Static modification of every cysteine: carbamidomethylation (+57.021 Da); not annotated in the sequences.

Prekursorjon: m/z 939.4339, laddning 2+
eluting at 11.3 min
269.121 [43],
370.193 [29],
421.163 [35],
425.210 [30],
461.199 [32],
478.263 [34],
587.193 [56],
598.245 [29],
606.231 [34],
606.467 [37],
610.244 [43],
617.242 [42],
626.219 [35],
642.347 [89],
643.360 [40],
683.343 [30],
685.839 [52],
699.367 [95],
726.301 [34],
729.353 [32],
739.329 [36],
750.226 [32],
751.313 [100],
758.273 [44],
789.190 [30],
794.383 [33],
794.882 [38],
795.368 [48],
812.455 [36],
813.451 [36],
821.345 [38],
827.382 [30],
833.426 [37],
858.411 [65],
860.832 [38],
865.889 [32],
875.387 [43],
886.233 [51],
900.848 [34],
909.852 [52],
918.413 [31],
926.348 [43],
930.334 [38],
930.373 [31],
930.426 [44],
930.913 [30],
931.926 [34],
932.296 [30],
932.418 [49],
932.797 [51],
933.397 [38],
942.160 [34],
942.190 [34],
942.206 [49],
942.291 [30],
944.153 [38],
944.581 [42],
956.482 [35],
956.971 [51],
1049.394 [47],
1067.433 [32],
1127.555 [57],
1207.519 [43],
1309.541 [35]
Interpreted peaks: 269.121 internal PGN, 421.163 b(3), 610.244 b(11)-NH3++, 642.347 y(6), 685.839 y(13)++, 699.367 y(7), 729.353 y(14)++, 751.313 b(6), 812.455 y(8), 813.451 y(8) iso1, 930.426 precursor-H2O++, 930.913 precursor-NH3++, 1049.394 b(9)-NH3, 1127.555 y(11)
Assignment: YQESDKGEELGPGNVQK
Estimated confidence: tentative, 55%

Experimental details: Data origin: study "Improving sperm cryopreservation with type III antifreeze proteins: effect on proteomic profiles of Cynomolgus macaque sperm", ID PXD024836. The study asks how antifreeze protein III (AFP III) protects cynomolgus macaque sperm during cryopreservation. Sperm proteomes of three groups were compared: fresh sperm, sperm frozen-thawed without AFP III, and sperm frozen-thawed with 0.1 µg/ml AFP III. Sample conditions: organism: Macaca fascicularis; material: sperm. The sample was digested using trypsin. The mass spectrometer was timsTOF Pro.